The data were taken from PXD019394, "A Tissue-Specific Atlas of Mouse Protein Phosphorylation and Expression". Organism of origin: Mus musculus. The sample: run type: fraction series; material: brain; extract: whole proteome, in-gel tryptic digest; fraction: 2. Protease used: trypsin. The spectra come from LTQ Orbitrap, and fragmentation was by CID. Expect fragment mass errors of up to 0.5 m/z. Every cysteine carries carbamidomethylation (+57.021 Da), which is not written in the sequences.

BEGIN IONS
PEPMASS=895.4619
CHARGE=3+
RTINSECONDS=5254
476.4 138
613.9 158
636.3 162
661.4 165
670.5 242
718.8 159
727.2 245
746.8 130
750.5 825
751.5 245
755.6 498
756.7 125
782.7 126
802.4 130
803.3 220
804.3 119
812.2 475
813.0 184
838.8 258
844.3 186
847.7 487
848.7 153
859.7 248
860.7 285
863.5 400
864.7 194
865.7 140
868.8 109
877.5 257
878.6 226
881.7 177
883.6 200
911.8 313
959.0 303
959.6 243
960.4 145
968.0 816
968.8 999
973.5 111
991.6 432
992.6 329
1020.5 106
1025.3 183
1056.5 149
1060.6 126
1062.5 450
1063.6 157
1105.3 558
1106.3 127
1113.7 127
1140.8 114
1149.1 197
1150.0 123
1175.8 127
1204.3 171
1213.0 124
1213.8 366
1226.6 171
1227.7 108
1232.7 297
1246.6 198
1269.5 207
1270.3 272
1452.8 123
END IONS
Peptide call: HVSM(+15.99)DQGTLAGILIGLAQLNCSELK
ID confidence: 0.99
Theoretical neutral mass: 2683.3673 Da | Precursor error: -1.3 ppm | Protein match: Autophagy-related protein 2 homolog B (Atg2b, Q80XK6) | Order taken from the database: H1-A10, S22-K25
Peak annotations: 750.5 is y6, 968.0 is b19++, 1105.3 is b21++, 755.6 is b15++, 847.7 is b17++, 812.2 is b16++, 1062.5 is y9, 991.6 is y8, 863.5 is y7, 992.6 is y8 isotope, 911.8 is b18++, 1232.7 is y11, 727.2 is b14++, 751.5 is y6 isotope, 670.5 is b13++, 864.7 is y7 isotope, 1025.3 is b20++, 1204.3 is b23-H2O++, 1226.6 is b12, 661.4 is b13-H2O++, 636.3 is y5, 613.9 is b12++, 1063.6 is y9 isotope, 1056.5 is b10, 476.4 is y4, 1113.7 is b11, 1175.8 is y10, 1452.8 is b14, 1227.7 is b12 isotope